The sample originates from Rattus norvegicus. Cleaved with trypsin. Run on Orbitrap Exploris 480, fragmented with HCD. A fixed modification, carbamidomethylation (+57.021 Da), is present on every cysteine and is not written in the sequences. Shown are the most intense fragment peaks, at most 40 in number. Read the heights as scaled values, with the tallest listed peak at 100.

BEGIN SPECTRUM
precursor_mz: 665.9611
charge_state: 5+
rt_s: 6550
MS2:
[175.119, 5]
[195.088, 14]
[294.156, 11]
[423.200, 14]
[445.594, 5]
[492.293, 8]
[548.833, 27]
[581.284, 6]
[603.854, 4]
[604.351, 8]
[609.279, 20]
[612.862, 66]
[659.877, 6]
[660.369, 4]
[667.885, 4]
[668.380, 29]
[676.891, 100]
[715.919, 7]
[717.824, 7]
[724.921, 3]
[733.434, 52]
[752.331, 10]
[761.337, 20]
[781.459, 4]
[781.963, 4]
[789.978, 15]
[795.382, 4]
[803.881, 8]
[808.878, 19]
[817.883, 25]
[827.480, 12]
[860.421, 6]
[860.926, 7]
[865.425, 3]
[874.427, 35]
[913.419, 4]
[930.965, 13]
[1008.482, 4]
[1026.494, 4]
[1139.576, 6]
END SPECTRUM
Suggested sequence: GHVEWPDFLSHESLLLLQQLRPQNSLLR
Estimated confidence: 99%
Modifications: none
Elemental formula: C151H237N43O42
Precursor mass error: -1.2 ppm
Bond coverage: 15 of 27
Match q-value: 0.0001
Protein match: PHD finger protein 24 (Phf24, A0A8I6GMB9)
Organism: Rattus norvegicus
Order not fixed by the main ion series: G1-H2, P6-E12, P22-L27
Explained peaks:
- 676.891: y11^2+
- 612.862: y10^2+
- 733.434: y12^2+
- 874.427: b15^2+
- 668.380: y11-NH3^2+
- 548.833: y9^2+
- 817.883: b14^2+
- 609.279: b5
- 761.337: b13^2+
- 808.878: b14-H2O^2+
- 789.978: y13^2+
- 423.200: b4
- 195.088: b2
- 930.965: b16^2+
- 827.480: y7
- 294.156: b3
- 752.331: b13-H2O^2+
- 604.351: y10-NH3^2+
- 492.293: y8^2+
- 717.824: b12^2+
- 581.284: a5
- 175.119: y1
- 781.963: y13-NH3^2+ M+1
- 781.459: y13-NH3^2+
- 667.885: y11-H2O^2+
- 603.854: y10-H2O^2+
- 865.425: b15-H2O^2+
- 724.921: y12-NH3^2+